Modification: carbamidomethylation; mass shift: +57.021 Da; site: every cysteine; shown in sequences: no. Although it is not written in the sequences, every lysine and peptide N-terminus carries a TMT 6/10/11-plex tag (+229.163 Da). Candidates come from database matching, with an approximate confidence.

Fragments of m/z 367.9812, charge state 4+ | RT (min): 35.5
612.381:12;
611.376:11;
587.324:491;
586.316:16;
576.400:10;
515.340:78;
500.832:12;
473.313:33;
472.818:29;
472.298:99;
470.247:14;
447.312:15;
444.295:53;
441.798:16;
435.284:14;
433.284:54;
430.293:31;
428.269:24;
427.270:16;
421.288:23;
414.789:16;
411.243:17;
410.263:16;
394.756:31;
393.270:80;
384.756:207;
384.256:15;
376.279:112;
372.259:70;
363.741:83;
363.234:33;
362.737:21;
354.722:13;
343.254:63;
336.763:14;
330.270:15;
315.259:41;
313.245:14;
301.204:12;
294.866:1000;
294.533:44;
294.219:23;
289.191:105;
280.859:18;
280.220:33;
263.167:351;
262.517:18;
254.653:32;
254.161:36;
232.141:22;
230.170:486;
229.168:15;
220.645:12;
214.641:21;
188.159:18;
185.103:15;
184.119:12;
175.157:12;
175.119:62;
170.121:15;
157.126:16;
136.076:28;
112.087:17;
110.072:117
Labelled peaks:
112.087  Imm-R-NH3
230.170  whole tag
254.161  internal-PR
262.517  y4^3+
294.866  y5^3+
315.259  a1
343.254  b1
376.279  y1
384.756  y4-NH3^2+
393.270  y4^2+
410.263  internal-PRR
433.284  y5-NH3^2+
441.798  y5^2+
472.298  b2
587.324  b3
Sequences that fit: {"IEDPPRRK": "fairly confident"}
PTMs: only the fixed ones
Molecular formula: C59[13C]8H115N17[15N]2O17
Calculated monoisotopic mass: 1467.8927 Da

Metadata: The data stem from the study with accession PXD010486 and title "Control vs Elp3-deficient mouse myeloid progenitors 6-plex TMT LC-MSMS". The sample was obtained from Mus musculus. FACS-sorted Lin- Sca1- Kit+ cells; RIPA lysis, methanol-chloroform precipitation, TCEP/iodoacetamide, trypsin; TMT 6-plex labelling, offline C18 reversed-phase fractionation into 10 pools; nanoLC C18, Q Exactive Plus, top-20 DDA HCD. Recorded for this sample: material: bone marrow myeloid progenitor cells (Lineage- Sca1- Kit+); genotypes mixed: control (Elp3 floxed) and Elp3-deficient (Elp3 floxed vav-iCre), 3 each. Proteins were digested with trypsin.